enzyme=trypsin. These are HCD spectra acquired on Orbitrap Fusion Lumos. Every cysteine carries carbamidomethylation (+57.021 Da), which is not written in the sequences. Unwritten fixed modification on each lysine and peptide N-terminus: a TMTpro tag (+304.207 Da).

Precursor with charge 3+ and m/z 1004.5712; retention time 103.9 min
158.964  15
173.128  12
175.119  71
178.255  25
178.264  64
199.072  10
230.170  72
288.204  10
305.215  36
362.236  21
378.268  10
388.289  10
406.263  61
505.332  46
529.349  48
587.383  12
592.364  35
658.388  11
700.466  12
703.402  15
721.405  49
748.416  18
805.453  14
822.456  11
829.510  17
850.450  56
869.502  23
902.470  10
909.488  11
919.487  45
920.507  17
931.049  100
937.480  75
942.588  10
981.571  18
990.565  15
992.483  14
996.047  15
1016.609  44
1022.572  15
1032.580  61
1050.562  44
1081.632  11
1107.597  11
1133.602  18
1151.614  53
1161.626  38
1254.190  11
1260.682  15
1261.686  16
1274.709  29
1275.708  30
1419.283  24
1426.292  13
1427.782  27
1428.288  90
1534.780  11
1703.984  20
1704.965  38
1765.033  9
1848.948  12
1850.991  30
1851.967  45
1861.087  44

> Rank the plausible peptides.
TVSQ(+0.98)ESLTPGKLEINFEQLLR
Estimated probability: 99%
Could also be: none in contention

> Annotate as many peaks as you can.
  175.119 y1
  288.204 y2
  305.215 tag ion
  378.268 a1
  406.263 b1
  505.332 b2
  529.349 y4
  587.383 int. PGK
  592.364 b3
  658.388 y5
  700.466 int. PGKL
  703.402 b4-H2O
  721.405 b4
  805.453 y6
  822.456 a5
  829.510 int. PGKLE
  850.450 b5
  869.502 b11^2
  902.470 y7-NH3
  909.488 a6
  931.049 y13^2
  937.480 b6
  981.571 y14^2
  990.565 b13^2
  1022.572 a7
  1032.580 y8
  1050.562 b7
  1081.632 y16^2
  1133.602 b8-H2O
  1151.614 b8
  1161.626 y9
  1254.190 y19^2
  1274.709 y10
  1275.708 y10 iso1
  1419.283 b20^2
  1861.087 y13

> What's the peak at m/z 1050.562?
Identity of m/z 1050.562: b7 - the first 7 residues (TVSQESL), charge 1+.

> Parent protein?
Nexilin (Nexn, Q7TPW1), residues 294 to 314.